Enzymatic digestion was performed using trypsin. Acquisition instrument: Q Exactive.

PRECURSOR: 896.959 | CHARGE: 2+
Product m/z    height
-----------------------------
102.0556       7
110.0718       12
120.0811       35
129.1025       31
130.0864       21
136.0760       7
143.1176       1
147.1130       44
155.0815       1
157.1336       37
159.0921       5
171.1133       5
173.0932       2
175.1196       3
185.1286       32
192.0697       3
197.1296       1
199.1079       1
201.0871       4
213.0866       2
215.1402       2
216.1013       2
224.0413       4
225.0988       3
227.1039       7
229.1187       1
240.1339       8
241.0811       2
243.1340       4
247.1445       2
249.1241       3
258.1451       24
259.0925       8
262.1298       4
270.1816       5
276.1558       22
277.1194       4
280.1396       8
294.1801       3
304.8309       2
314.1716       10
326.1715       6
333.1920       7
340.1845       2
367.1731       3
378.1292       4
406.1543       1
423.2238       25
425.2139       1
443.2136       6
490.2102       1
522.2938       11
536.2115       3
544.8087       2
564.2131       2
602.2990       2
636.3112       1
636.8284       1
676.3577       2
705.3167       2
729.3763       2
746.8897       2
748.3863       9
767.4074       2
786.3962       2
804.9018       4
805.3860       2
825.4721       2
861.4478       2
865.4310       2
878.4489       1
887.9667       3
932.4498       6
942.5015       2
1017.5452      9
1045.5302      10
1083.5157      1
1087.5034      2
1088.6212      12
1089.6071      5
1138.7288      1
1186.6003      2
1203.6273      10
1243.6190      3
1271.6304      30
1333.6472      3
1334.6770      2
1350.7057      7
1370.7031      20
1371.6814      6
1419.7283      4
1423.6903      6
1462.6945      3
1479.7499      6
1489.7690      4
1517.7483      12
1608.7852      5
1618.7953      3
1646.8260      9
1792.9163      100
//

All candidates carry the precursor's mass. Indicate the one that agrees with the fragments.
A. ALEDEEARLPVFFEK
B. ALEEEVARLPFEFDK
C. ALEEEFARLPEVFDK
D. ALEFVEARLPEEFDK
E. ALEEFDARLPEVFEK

E, that is, ALEEFDARLPEVFEK. Matched b and y ions per candidate: 12 for A, 10 for B, 10 for C, 8 for D and 24 for E.

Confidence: very strong
Peaks accounted for:
147.11,y1
276.16,y2
423.22,y3
522.29,y4
748.39,y6
1088.62,y9
544.81,y9^2
1203.63,y10
1350.71,y11
1479.75,y12
1608.79,y13
804.90,y13^2
861.45,y14^2
185.13,b2
314.17,b3
443.21,b4
705.32,b6
932.45,b8
1045.53,b9
1271.63,b11
636.31,b11^2
1370.70,b12
1517.75,b13
1646.83,b14
129.10,y1-18
130.09,y1-17
258.15,y2-18
1186.60,y10-17
157.13,a2
1489.77,a13
887.97,parent-18^2
1792.92,parent
199.11,PE-28 internal
215.14,LE-28 internal
227.10,PE internal
229.12,EV internal
241.08,EE-18 internal
243.13,LE internal
247.14,VF internal
249.12,EF-28 internal
259.09,EE internal
277.12,EF internal
326.17,PEV internal
340.18,LPE internal
102.06,E immonium
120.08,F immonium